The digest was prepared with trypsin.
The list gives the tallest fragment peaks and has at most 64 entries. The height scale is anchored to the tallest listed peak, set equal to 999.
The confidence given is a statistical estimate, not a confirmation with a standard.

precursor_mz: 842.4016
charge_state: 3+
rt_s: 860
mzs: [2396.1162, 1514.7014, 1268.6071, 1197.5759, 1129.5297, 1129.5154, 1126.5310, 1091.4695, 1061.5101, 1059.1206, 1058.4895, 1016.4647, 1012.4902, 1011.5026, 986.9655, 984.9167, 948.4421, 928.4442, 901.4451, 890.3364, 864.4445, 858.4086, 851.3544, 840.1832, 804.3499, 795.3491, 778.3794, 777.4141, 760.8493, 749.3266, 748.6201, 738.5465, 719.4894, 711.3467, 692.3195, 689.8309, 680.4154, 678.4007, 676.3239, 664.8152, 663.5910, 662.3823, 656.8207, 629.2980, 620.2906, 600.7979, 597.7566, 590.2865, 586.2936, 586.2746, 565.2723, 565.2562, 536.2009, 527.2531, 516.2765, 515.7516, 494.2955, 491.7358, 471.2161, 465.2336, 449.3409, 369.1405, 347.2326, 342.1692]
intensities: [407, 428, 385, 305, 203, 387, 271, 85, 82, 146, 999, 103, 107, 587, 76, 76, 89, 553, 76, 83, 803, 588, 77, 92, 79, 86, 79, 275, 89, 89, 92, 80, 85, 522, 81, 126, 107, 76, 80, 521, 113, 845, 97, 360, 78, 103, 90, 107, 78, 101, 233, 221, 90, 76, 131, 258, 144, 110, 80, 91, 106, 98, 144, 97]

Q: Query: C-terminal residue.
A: K = lysine.

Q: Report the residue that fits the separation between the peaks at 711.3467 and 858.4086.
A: For a gap of 147.0619, the match is phenylalanine (F), with residue mass 147.0684.

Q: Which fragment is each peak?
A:
ion	m/z
y(3)	347.2326
b(7)(2+)	465.2336
y(4)	494.2955
b(9)(2+)	565.2723
y(11)-18(2+)	590.2865
b(10)-18(2+)	620.2906
b(10)(2+)	629.2980
y(6)	662.3823
b(11)(2+)	664.8152
y(13)-18(2+)	689.8309
b(5)	711.3467
b(13)-17(2+)	749.3266
y(7)	777.4141
b(6)	858.4086
y(8)	864.4445
y(9)	1011.5026
b(18)(2+)	1016.4647
b(8)	1058.4895
y(10)	1126.5310
b(9)	1129.5297
y(11)	1197.5759
y(12)	1268.6071
b(13)	1514.7014

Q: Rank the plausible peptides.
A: VREYYFAEAQAADFSDPAFISK - firm, 99%

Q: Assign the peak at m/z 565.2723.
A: It is b(9)(2+) at m/z 565.2723: the first 9 residues (VREYYFAEA), charge 2+.

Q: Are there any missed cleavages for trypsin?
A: 1, after R2.

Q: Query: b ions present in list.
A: b5, b6, b7, b8, b9, b10, b11, b13 and b18.